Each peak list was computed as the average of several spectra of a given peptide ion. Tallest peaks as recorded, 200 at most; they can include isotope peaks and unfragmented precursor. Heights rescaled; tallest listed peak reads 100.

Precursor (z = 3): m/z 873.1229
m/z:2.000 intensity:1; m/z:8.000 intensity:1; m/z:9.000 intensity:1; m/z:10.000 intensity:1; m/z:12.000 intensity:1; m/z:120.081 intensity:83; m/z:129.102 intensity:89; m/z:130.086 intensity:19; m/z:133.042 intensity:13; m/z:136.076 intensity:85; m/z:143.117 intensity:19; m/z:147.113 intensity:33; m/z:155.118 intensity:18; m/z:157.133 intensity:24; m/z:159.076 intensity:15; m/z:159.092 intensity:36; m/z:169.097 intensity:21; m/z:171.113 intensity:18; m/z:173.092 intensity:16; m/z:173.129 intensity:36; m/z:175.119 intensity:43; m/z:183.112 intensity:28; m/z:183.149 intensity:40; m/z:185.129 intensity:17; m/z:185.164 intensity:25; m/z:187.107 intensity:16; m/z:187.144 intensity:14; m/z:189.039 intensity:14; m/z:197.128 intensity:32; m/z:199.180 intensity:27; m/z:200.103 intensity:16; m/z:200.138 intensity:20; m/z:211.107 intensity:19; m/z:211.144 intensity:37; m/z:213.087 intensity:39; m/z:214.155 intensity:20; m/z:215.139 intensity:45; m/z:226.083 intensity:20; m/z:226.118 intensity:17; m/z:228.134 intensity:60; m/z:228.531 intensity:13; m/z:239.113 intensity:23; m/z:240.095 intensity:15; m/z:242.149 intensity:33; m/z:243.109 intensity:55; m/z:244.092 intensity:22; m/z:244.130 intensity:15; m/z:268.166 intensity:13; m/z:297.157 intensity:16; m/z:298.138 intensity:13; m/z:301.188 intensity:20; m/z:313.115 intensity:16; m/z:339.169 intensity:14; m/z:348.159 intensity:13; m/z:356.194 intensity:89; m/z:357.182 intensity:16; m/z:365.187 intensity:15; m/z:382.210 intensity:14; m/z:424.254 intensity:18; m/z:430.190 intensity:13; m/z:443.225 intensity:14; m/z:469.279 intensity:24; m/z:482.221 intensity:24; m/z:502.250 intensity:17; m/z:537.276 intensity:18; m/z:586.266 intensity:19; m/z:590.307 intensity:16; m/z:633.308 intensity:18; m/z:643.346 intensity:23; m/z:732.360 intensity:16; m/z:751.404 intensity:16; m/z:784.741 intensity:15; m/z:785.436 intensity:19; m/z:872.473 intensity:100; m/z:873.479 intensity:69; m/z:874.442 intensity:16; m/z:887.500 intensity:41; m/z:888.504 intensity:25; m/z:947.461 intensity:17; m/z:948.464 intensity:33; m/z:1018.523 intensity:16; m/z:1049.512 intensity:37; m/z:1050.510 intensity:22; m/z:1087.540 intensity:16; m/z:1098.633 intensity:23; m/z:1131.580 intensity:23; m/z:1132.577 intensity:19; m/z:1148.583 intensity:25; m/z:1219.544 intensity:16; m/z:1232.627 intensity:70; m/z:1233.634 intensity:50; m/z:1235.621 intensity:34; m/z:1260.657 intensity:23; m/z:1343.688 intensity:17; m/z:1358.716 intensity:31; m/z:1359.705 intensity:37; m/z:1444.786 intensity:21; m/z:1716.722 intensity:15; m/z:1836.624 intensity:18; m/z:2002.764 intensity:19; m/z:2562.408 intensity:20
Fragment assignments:
- 147.11: y1
- 482.22: y4
- 732.36: y6
- 947.46: y8
- 1131.58: y10
- 1232.63: y11
- 1444.79: y13
- 228.13: b2
- 356.19: b3
- 469.28: b4
- 129.10: y1-H2O
- 130.09: y1-NH3
- 244.13: y2-H2O
- 211.11: b2-NH3
- 339.17: b3-NH3
- 200.14: a2
- 348.16: internal SLM[Oxidation]
- 136.08: Y immonium
- 1132.58: y10 13C
- 1233.63: y11 13C
Best candidate: INQLLN[Deamidated]ESLM[Oxidation]LVTALNTHIGYDK, 99%
Modified residues: deamidation on N6 and oxidation on M10
Chemical formula: C115H189N29O38S
Calculated mass: 2616.3469 Da
Explained intensity: 28%
Bond coverage: 10 of 22
Protein match: Fumarate hydratase class II (fumC, P05042)

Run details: The analysed material came from Escherichia coli. The data were collected using HCD fragmentation.